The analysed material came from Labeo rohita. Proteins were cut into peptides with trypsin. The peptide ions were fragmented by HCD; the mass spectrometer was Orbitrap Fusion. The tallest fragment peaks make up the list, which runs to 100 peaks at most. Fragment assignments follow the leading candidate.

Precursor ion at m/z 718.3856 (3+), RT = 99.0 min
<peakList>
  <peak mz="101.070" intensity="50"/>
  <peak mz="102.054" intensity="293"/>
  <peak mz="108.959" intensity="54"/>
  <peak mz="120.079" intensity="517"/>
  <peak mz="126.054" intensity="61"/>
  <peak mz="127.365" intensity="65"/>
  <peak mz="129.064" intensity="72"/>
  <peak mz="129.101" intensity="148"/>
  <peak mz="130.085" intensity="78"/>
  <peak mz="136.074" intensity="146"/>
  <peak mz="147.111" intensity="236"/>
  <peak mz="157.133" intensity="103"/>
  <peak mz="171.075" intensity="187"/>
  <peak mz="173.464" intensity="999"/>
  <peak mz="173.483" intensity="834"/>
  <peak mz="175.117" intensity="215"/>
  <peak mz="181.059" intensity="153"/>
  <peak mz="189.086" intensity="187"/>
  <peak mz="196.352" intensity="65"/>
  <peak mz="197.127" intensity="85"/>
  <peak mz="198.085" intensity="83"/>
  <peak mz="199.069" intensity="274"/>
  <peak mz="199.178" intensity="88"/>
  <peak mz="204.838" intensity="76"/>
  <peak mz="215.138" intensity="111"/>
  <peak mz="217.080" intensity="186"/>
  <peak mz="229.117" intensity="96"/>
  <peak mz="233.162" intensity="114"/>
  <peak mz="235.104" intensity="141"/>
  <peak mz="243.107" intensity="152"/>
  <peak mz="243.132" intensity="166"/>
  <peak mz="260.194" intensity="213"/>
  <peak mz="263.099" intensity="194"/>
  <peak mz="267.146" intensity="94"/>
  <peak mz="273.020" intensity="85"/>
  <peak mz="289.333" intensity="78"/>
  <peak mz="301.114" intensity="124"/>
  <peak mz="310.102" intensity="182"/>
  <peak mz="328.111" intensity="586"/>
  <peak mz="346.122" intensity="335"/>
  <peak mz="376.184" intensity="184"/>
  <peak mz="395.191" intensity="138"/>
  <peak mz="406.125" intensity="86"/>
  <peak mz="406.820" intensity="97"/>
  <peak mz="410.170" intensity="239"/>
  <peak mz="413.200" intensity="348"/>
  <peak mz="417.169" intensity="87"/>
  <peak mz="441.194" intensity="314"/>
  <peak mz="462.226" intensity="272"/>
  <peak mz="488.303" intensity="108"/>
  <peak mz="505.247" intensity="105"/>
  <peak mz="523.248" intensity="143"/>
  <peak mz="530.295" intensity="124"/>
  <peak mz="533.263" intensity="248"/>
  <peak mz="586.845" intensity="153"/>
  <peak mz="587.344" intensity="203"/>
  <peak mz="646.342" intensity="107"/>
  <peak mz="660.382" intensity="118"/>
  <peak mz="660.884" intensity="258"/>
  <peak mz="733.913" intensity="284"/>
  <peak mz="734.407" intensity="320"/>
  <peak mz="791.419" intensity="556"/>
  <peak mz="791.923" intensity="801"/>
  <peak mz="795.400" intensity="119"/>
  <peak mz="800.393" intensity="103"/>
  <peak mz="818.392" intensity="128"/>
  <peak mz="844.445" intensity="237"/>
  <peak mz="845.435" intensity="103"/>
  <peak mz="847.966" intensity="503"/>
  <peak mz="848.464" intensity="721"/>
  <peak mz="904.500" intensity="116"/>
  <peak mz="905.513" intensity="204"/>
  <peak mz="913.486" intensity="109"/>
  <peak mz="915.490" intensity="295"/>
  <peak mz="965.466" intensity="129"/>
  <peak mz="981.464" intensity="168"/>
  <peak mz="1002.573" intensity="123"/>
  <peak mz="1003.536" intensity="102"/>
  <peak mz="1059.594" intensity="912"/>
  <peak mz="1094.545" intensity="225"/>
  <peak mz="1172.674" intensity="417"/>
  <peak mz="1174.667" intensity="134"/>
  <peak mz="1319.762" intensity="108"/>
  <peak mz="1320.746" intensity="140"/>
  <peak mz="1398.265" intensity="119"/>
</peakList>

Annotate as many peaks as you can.
102.05	a1
120.08	immonium F
129.10	y1-H2O
130.09	y1-NH3
147.11	y1
189.09	a2
199.07	b2-H2O
217.08	b2
260.19	y2
328.11	b3-H2O
346.12	b3
376.18	int. IDF
410.17	int. DFF
441.19	b4-H2O
488.30	y4
523.25	int. IDFF
530.30	y10^2
586.85	y11^2
587.34	y11^2 isotope
660.38	y12^2
733.91	y13^2
791.42	y14^2
791.92	y14^2 isotope
847.97	y15^2
848.46	y15^2 isotope
904.50	y16^2
981.46	b8
1002.57	y9
1003.54	y18-H2O^2
1059.59	y10
1094.55	b9
1172.67	y11
1319.76	y12

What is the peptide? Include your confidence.
ESEIIDFFLGSALKDEVLK
Probability correct: 0.99
Also possible: none close